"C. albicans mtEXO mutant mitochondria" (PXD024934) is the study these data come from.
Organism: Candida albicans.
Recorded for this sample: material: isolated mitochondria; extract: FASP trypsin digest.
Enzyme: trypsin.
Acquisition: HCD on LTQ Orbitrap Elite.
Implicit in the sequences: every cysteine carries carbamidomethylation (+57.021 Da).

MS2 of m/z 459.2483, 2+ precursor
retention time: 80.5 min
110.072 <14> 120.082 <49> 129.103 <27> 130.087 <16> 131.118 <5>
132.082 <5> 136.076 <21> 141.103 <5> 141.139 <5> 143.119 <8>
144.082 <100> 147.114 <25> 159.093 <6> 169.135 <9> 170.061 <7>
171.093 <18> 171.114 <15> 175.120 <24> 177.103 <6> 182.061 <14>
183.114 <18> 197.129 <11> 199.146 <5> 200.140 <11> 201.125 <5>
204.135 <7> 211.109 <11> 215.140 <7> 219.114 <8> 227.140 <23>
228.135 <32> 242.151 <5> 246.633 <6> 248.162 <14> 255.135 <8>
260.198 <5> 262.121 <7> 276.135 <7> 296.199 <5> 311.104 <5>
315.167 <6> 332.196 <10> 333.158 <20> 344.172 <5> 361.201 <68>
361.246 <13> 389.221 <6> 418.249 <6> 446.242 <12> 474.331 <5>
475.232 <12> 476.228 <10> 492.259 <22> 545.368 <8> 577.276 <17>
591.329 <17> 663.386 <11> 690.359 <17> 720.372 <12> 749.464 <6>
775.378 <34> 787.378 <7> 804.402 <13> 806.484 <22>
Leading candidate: LNITDWR
How sure: very strong, 99%
Runners-up: none in contention
Formula: C41H64N12O12 | Calculated monoisotopic mass: 916.4767 Da | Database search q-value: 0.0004 | Source protein: ATP-dependent 6-phosphofructokinase (PFK2, Q5AGZ8) | Precursor neutral mass: 916.482 Da
Identified fragments: imm(W) (159.093); y1 (175.120); a2 (200.140); b2-NH3 (211.109); b2 (228.135); y2-NH3 (344.172); y2 (361.201); y3 (476.228); y4 (577.276); y5 (690.359); y6-NH3 (787.378); y6 (804.402)